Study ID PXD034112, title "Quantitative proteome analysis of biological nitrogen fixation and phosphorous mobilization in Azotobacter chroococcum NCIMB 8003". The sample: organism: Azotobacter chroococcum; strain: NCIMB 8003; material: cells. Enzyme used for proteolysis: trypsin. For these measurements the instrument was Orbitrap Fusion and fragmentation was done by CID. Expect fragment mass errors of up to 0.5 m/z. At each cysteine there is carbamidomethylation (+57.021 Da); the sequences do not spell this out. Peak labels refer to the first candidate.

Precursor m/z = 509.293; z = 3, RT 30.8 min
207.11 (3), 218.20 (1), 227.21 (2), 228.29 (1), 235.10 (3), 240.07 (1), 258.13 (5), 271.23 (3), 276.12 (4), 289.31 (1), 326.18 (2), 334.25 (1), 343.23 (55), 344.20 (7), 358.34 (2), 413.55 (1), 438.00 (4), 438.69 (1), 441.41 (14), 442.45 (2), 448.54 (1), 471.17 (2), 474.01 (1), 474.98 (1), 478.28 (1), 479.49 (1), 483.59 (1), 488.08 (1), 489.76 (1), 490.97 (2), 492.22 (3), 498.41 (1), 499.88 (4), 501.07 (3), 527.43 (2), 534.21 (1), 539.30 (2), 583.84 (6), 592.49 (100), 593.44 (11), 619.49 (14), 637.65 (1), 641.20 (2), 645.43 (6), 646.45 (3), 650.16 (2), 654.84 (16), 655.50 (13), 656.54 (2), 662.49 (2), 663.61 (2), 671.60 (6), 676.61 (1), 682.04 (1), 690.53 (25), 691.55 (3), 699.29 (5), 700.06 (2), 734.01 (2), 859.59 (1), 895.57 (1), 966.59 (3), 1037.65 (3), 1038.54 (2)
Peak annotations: y3-18 at 271.23, b3-17 at 326.18, b3 at 343.23, b8^2 at 441.41, y12^2 at 592.49, b12^2 at 619.49, y7 at 645.43, y7 13C at 646.45, b13^2 at 654.84, b14^2 at 690.53
Matches:
* RADPARVDTALAAAK	99%
Formula: C64H112N22O21
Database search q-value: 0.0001